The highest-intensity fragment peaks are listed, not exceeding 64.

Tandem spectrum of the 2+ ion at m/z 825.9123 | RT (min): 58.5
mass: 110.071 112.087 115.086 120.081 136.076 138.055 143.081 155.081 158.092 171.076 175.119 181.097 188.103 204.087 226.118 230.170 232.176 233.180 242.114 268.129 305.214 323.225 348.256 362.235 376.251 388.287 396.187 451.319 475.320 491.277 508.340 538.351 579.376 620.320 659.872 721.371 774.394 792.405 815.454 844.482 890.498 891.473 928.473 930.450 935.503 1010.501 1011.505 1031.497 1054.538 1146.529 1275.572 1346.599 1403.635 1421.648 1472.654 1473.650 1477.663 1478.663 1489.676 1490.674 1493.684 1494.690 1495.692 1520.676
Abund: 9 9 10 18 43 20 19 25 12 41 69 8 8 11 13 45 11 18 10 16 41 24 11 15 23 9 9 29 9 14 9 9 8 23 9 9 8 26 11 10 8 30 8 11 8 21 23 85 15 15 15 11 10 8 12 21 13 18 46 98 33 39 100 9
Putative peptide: (tmtpro)-AEDTAVYYC(cam)VR
Est. probability: 90%
Mods: a TMTpro tag on the N-terminus and carbamidomethylation on C9
Formula: C66[13C]7H112N16[15N]2O23S
Calculated monoisotopic mass: 1649.8044 Da
Error: +3.4 ppm
Intensity explained: 32%
Cleavages seen: 8 of 10
From protein: Probable non-functional immunoglobulin heavy variable 3-35 (IGHV3-35, A0A0C4DH35)
Organism: Homo sapiens
Observed mass: 1649.810 Da
Peak assignments:
| m/z | ion |
|---|---|
| 1031.497 | y8 |
| 175.119 | y1 |
| 136.076 | immonium Y |
| 305.214 | whole tag |
| 891.473 | b6 |
| 792.405 | b5 |
| 620.320 | b3 |
| 376.251 | b1 |
| 1146.529 | y9 |
| 1275.572 | y10 |
| 1054.538 | b7 |
| 158.092 | y1-NH3 |
| 348.256 | a1 |
| 930.450 | y7 |
| 721.371 | b4 |
| 112.087 | immonium R-NH3 |
| 774.394 | b5-H2O |

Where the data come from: Sample: Homo sapiens. Proteolytic enzyme: trypsin. Acquisition details: instrument Orbitrap Exploris 480, fragmentation HCD.